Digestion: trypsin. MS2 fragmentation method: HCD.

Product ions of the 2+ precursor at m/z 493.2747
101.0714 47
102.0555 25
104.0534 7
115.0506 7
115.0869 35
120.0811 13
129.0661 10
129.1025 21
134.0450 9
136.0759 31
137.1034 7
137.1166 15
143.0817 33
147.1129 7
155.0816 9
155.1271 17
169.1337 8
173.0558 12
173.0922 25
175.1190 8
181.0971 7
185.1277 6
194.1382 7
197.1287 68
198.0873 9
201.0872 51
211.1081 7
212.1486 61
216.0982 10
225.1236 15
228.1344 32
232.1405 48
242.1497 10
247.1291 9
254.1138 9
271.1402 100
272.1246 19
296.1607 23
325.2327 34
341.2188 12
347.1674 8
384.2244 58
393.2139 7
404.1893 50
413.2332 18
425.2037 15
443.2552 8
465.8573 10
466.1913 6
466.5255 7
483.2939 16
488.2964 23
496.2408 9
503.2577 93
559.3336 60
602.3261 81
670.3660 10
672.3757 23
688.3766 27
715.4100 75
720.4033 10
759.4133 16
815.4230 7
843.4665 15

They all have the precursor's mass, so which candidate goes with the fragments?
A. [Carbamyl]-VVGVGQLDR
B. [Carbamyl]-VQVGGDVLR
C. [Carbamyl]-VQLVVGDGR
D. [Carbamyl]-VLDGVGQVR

C, i.e. [Carbamyl]-VQLVVGDGR. Matched b and y ions by option: 4 for A, 5 for B, 12 for C and 3 for D.

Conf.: very strong, 99%
Fragment matches: 101.0714 (imm(Q)), 115.0869 (a1+), 143.0817 (b1+), 173.0558 (int. GD), 175.1190 (y1+), 232.1405 (y2+), 242.1497 (int. QL), 254.1138 (b2-NH3+), 271.1402 (b2+), 272.1246 (int. VGD), 341.2188 (int. QLV), 347.1674 (y3+), 384.2244 (b3+), 404.1893 (y4+), 413.2332 (y8-H2O++), 483.2939 (b4+), 503.2577 (y5+), 602.3261 (y6+), 715.4100 (y7+), 843.4665 (y8+)